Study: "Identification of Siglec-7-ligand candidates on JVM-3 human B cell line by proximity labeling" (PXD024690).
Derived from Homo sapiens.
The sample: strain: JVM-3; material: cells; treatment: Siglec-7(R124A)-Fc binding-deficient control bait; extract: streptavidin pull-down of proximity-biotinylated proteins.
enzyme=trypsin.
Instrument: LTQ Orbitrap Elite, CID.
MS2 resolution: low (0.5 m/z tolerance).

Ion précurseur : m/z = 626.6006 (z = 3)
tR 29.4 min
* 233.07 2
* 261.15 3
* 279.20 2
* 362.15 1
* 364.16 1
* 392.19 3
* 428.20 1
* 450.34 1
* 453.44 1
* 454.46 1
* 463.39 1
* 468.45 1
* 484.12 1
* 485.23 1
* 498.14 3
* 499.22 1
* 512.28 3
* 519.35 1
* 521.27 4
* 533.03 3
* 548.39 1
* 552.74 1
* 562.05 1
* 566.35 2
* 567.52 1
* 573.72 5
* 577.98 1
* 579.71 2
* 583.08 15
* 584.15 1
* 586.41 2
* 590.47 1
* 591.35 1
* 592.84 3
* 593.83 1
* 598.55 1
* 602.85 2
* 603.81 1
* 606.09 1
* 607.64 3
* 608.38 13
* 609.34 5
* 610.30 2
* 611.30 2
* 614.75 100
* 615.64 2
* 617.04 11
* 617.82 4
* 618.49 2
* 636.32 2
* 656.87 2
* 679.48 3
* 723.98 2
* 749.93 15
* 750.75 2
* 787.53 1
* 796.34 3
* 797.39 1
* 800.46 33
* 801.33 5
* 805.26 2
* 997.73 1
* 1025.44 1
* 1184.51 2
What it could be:
1. (fo)-IHTGEKPYQC(cam)DEC(cam)GR (prob. 0.85)
2. anything else (prob. 0.15)
Elemental formula: C76H116N24O28S2
Error: -1.7 ppm
Intensity explained: 24%
Cleavages seen: 7 of 14
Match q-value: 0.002
Protein match: Zinc finger protein 22 (ZNF22, P17026)
Location: 132-146
Measured neutral mass: 1876.780 Da
Order not shown by the fragments: G4-K6, P7-Q9, C10-D11, C13-R15
Fragment assignments:
- y3, 392.19
- y4, 521.27
- b9-H2O 2+, 533.03
- y14 3+, 579.71
- y9 2+, 592.84
- b11 2+, 679.48
- y12 2+, 749.93
- y6, 796.34
- y6 13C, 797.39
- y13 2+, 800.46
- y9, 1184.51